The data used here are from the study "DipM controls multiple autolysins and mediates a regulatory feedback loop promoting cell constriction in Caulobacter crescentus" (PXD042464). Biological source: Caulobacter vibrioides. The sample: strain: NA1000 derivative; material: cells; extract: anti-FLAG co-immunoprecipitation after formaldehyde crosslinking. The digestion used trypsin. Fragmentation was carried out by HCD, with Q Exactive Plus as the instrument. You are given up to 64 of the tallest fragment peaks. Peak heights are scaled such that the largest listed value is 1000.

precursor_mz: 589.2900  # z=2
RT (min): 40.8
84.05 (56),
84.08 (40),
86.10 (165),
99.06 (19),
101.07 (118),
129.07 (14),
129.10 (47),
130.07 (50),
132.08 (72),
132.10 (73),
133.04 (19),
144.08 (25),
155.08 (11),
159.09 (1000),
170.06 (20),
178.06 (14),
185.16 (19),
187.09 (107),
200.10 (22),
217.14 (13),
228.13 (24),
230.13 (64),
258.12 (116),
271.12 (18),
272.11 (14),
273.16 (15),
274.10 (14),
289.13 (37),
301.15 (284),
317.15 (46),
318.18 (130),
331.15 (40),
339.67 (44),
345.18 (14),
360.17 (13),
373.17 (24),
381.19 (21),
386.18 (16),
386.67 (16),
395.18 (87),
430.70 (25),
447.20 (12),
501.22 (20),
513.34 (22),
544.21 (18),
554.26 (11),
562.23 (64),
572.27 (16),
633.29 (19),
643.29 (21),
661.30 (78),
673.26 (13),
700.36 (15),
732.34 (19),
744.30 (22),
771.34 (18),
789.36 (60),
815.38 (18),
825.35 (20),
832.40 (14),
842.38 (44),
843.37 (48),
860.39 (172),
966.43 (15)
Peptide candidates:
#1 C[+57.0215]KGTDVQAWI - 98%
Chemical formula: C51H80N14O16S; Matched intensity: 72%; Cleavages seen: 7 of 9; Stretches of unproven order: C1-K2, G3-T4
Annotated peaks: 132.10 (y1), 318.18 (y2), 289.13 (b2), 447.20 (b4), 562.23 (b5), 661.30 (b6), 331.15 (b6++), 789.36 (b7), 395.18 (b7++), 860.39 (b8), 430.70 (b8++), 271.12 (b2-H2O), 272.11 (b2-NH3), 544.21 (b5-H2O), 643.29 (b6-H2O), 771.34 (b7-H2O), 386.18 (b7-H2O++), 386.67 (b7-NH3++), 842.38 (b8-H2O), 843.37 (b8-NH3), 133.04 (a1), 832.40 (a8), 200.10 (internal-QA), 228.13 (internal-VQ), 230.13 (internal-AW-CO), 258.12 (internal-AW), 274.10 (internal-GTD), 373.17 (internal-GTDV), 84.05 (imm(Q-NH3)), 84.08 (imm(K-NH3)), 86.10 (imm(L/I)), 101.07 (imm(Q)), 159.09 (imm(W))